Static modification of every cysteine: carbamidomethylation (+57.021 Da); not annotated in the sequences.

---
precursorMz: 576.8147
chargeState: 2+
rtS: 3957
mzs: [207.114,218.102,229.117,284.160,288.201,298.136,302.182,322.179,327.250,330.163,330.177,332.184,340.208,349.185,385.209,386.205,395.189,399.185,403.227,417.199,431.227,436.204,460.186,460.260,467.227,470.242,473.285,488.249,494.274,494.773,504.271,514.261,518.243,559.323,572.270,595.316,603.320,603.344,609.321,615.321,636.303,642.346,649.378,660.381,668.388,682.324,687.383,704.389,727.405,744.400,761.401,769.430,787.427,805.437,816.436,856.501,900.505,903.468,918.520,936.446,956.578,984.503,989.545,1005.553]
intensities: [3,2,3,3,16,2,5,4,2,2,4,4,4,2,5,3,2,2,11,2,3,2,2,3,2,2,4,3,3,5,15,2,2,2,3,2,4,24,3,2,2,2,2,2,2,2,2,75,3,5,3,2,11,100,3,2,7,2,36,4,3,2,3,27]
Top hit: FSLTTVTDLR [near certain]
Modifications: none | Formula: C51H85N13O17 | Calculated mass: 1151.6186 Da | Bonds covered: 8 of 9 | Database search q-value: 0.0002 | Measured neutral mass: 1151.615 Da | Order not fixed by the main ion series: L9-R10
Fragment ions: 288.201 y2, 403.227 y3, 504.271 y4, 603.344 y5, 704.389 y6, 805.437 y7, 918.520 y8, 1005.553 y9, 386.205 y3-NH3, 787.427 y7-H2O, 900.505 y8-H2O, 494.274 y9-H2O 2+, 494.773 y9-NH3 2+, 330.177 b3-H2O, 431.227 b4-H2O, 207.114 a2, 229.117 int(DL), 330.163 int(TDL)

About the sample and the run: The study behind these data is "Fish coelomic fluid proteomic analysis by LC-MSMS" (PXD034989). Peptides were produced with trypsin as the protease. Measured on timsTOF Pro.